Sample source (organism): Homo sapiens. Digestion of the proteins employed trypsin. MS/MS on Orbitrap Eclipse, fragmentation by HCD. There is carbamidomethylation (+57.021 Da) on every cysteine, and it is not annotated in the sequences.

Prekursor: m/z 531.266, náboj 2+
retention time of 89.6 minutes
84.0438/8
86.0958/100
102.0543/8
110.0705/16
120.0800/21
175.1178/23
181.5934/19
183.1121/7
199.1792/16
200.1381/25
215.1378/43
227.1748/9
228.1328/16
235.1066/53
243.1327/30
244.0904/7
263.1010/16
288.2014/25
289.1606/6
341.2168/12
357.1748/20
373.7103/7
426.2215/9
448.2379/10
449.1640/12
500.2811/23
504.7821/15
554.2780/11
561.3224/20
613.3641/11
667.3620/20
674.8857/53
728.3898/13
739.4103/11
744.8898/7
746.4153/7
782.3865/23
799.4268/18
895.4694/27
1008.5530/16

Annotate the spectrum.
  175.1178 y1 +R
  288.2014 y2 +L
  500.2811 y4 +PN(deam)
  613.3641 y5 +I
  728.3898 y6 +D
  799.4268 y7 +A
  263.1010 b2 +DF
  449.1640 b4 +AD
  235.1066 a2
  86.0958 L/I immonium
  120.0800 F immonium

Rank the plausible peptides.
DFADIPN(deam)LR
Posterior probability: 98%

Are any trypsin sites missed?
Count: 0.

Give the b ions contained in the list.
b2 and b4.

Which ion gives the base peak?
Assignment for m/z 86.0958: L/I immonium, i.e. the immonium ion of leucine or isoleucine.

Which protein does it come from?
Mimecan (OGN, P20774), residues 138 to 146.